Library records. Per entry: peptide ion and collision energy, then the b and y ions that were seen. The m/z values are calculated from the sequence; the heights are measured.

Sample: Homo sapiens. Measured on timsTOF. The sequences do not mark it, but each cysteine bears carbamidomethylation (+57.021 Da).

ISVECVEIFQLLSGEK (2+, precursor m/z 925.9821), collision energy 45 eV
201.123 [100] = b2
333.177 [95] = y3
420.209 [55] = y4
429.234 [64] = b4
533.293 [90] = y5
646.377 [31] = y6
688.333 [75] = b6
774.436 [29] = y7
817.376 [77] = b7
921.504 [63] = y8
1034.588 [90] = y9
1077.529 [33] = b9
1163.631 [24] = y10

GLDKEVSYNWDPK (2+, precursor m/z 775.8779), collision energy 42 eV
244.166 [75] = y2
286.140 [32] = b3
359.193 [49] = y3
414.235 [45] = b4
543.277 [100] = b5
545.272 [96] = y4
642.346 [91] = b6
659.315 [53] = y5
729.378 [33] = b7
822.378 [52] = y6
892.441 [23] = b8
909.410 [78] = y7
1006.484 [71] = b9
1008.479 [34] = y8
1137.521 [53] = y9
1192.563 [24] = b10
1265.616 [8] = y10
1307.590 [16] = b11
1380.643 [18] = y11

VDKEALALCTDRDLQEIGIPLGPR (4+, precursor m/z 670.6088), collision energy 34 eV
442.277 [79] = y4
539.330 [97] = y5
709.436 [91] = y7
727.398 [32] = b7
744.362 [78] = b13^2
800.904 [100] = b14^2
951.562 [32] = y9
1014.507 [35] = b18^2

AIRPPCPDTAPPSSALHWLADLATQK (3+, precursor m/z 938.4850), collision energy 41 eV
341.230 [30] = b3
376.219 [46] = y3
447.256 [58] = y4
560.340 [63] = y5
746.404 [84] = y7
759.872 [58] = b15^2
859.488 [20] = y8
867.962 [66] = y16^2
884.944 [100] = b17^2
903.481 [79] = y17^2
977.983 [69] = b18^2
1008.493 [48] = b9
1034.525 [58] = b19^2
1045.568 [59] = y9
1079.530 [34] = b10
1127.557 [53] = b21^2
1182.627 [42] = y10
1184.099 [56] = b22^2
1270.142 [88] = b24^2
1360.668 [9] = b13

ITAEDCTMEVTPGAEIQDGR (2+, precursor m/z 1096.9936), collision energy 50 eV
475.226 [30] = y4
530.246 [57] = b5
588.310 [38] = y5
788.390 [63] = y7
845.411 [100] = y8
922.365 [27] = b8
942.464 [69] = y9
1043.512 [32] = y10
1142.580 [40] = y11
1150.475 [84] = b10
1271.623 [70] = y12
1402.663 [31] = y13

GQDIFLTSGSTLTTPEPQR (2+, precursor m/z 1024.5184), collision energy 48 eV
561.267 [24] = b5
626.326 [49] = y5
674.351 [28] = b6
727.373 [34] = y6
775.398 [53] = b7
828.421 [36] = y7
1042.553 [100] = y9
1129.585 [68] = y10
1186.606 [26] = y11
1273.638 [34] = y12
1321.663 [6] = b13
1374.686 [21] = y13

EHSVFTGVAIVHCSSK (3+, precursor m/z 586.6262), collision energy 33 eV
267.109 [98] = b2
415.713 [100] = y7^2
453.209 [56] = b4
481.208 [42] = y4
579.800 [77] = y11^2
600.278 [42] = b5
618.266 [61] = y5
653.335 [43] = y12^2
701.325 [43] = b6
717.335 [55] = y6
719.351 [96] = b13^2
746.385 [63] = y14^2
758.347 [57] = b7
830.419 [32] = y7
857.415 [48] = b8
901.456 [59] = y8
928.452 [37] = b9
1000.524 [54] = y9
1140.605 [29] = b11
1158.594 [47] = y11
1305.662 [39] = y12